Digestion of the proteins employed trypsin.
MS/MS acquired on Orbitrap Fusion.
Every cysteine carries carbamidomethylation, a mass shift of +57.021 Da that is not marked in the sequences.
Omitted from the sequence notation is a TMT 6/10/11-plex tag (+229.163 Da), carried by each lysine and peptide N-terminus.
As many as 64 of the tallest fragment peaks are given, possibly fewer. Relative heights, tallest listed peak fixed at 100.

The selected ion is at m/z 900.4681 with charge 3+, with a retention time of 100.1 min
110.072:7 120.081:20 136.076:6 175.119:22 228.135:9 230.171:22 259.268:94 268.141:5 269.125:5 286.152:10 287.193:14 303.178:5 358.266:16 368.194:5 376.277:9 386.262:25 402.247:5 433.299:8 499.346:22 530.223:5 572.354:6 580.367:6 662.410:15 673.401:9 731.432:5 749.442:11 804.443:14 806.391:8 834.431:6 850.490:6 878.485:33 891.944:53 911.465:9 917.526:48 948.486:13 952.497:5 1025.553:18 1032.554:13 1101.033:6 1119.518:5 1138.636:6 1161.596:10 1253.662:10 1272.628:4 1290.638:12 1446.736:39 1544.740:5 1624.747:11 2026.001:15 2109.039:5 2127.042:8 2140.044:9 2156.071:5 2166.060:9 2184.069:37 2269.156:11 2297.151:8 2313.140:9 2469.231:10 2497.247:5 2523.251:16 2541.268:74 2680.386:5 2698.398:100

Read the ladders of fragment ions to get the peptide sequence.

The precursor at m/z 900.4681 with charge 3+ has a neutral mass of 2698.382 Da.

y ladder, read from the C-terminal end, beginning with water plus a proton (19.018):
y1 175.119: +156.101 = R
y2 303.178: +128.059 = Q
y3 402.247: +99.069 = V
y5 572.354: +170.107 = a gap that could be A + V, or G + L/I
y6 673.401: +101.047 = T
y7 804.443: +131.042 = M
y8 917.526: +113.083 = L/I
y9 1032.554: +115.028 = D
y10 1161.596: +129.042 = E
y11 1290.638: +129.042 = E
y12 1446.736: +156.098 = R
From the last y ion to the intact peptide (MH+): 1252.65 = a stretch that the mass alone does not identify

b ladder, starting at 1.007 for a proton, read from the N-terminus:
b1 287.193: +286.186 = G with the terminal +229.16
b2 386.262: +99.069 = V
b3 499.346: +113.084 = L/I
b4 662.410: +163.064 = Y
b5 749.442: +87.032 = S
b6 878.485: +129.043 = E
b7 1025.553: +147.068 = F
b8 1138.636: +113.083 = L/I
b9 1253.662: +115.026 = D

These steps get as far as GVLYSEFLDREEDLMT[170.107 Da]VQR, leaving the gaps open. Read L as L or I.

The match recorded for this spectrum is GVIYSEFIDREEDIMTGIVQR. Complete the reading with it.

- GI: calculated 170.106, observed 170.107
Peptide mass: 2698.384 Da (calculated).

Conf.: secure
Assignments: imm(F) = 120.081; imm(Y) = 136.076; y1 = 175.119; internal VQ = 228.135; whole tag = 230.171; y2-NH3 = 286.152; b1 = 287.193; y2 = 303.178; a2 = 358.266; b2 = 386.262; y3 = 402.247; b3 = 499.346; internal DREE = 530.223; y5 = 572.354; b4 = 662.410; y6 = 673.401; b5-H2O = 731.432; b5 = 749.442; y7 = 804.443; b12^2+ = 834.431; a6 = 850.490; b6 = 878.485; b13^2+ = 891.944; y15^2+ = 911.465; y8 = 917.526; b14^2+ = 948.486; b7 = 1025.553; y9 = 1032.554; y18^2+ = 1101.033; b8 = 1138.636; y10 = 1161.596; b9 = 1253.662; y11-H2O = 1272.628; y11 = 1290.638; y12 = 1446.736; y13-NH3 = 1544.740